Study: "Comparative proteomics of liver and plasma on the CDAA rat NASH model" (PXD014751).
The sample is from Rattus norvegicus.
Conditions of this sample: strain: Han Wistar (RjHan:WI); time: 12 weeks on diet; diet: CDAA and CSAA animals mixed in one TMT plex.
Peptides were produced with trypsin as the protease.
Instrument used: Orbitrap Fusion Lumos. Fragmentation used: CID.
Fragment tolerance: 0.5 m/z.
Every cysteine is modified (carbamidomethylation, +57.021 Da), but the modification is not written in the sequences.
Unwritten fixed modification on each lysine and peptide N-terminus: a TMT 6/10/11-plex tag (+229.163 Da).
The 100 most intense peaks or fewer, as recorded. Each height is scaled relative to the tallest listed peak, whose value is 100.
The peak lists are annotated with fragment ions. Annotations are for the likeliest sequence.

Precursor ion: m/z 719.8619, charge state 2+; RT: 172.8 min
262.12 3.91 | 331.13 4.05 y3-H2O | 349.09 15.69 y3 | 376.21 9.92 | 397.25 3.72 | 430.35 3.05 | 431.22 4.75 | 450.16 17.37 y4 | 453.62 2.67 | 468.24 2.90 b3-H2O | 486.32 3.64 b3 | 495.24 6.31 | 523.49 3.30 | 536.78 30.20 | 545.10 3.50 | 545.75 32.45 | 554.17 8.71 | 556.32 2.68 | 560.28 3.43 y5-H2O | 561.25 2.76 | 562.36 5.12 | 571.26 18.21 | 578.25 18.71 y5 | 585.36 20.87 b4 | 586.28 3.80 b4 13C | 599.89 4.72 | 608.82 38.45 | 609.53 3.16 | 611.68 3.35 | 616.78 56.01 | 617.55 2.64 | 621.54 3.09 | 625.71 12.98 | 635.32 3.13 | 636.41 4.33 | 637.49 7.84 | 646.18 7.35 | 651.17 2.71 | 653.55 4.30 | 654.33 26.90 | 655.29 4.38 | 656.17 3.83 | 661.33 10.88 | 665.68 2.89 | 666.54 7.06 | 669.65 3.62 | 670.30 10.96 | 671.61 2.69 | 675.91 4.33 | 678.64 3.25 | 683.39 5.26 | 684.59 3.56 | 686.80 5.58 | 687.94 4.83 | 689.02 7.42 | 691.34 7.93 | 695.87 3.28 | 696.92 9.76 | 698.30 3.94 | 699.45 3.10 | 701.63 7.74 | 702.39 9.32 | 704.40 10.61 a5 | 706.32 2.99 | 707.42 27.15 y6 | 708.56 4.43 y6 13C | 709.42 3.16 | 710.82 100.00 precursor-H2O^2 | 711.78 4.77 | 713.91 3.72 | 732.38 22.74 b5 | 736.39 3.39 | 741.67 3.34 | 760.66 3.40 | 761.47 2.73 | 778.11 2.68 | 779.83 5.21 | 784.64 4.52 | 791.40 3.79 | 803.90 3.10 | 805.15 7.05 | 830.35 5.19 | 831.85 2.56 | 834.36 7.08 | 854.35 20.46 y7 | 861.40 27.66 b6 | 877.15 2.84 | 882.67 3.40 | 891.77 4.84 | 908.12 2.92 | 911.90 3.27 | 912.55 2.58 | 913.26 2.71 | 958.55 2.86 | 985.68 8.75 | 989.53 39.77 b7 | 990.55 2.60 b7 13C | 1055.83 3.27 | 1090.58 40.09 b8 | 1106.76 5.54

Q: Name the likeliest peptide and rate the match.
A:
#1 AANVFEQTCGL: 99%

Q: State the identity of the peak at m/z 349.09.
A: Identity of m/z 349.09: y3 - the last 3 residues (CGL), charge 1+.